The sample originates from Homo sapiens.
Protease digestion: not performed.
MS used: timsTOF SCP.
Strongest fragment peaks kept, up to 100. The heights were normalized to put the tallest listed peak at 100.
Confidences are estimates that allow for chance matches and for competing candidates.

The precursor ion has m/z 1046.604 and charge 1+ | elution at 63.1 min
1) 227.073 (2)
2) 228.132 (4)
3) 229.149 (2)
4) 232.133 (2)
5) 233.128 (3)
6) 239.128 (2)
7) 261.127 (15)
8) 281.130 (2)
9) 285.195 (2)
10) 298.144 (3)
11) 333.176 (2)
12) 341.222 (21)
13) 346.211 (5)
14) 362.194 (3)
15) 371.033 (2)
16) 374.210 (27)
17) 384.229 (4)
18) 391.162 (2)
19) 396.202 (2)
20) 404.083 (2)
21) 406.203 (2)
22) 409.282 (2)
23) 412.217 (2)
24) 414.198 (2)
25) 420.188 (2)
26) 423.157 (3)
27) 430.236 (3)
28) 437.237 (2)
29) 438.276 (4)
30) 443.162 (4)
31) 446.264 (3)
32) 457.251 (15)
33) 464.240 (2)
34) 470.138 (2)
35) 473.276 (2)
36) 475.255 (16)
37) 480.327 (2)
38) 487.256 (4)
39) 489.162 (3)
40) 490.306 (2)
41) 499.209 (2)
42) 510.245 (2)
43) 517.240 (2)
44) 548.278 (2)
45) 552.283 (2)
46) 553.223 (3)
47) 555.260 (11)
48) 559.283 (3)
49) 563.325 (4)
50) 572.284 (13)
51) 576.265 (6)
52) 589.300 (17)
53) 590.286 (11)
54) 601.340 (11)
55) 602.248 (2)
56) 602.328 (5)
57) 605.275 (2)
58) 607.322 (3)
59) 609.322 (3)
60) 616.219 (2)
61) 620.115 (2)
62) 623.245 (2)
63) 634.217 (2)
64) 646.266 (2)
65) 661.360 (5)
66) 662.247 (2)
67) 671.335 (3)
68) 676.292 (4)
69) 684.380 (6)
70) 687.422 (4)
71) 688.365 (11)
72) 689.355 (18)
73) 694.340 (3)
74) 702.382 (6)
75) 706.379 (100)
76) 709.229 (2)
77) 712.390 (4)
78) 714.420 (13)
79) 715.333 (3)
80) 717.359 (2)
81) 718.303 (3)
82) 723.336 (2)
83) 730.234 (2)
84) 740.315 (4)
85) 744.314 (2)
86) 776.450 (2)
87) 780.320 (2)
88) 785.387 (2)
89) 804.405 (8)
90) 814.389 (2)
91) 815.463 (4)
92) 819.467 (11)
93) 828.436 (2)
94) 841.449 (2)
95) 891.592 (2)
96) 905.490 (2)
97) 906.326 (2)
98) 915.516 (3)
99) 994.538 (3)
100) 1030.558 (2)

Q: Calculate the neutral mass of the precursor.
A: It comes to 1045.597 Da, via (m/z − 1.00728) × 1.

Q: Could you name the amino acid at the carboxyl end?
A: V, valine.

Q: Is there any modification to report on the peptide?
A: No, none to report.

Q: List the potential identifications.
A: NIIPYITNV [near certain]

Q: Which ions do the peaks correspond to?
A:
  228.132 b2
  232.133 y2
  333.176 y3
  341.222 b3
  374.210 internal-IPY
  438.276 b4
  446.264 y4
  475.255 internal-PYIT
  589.300 internal-PYITN
  601.340 b5
  609.322 y5
  688.365 y6-H2O
  689.355 y6-NH3
  706.379 y6
  714.420 b6
  815.463 b7
  819.467 y7
  915.516 y8-NH3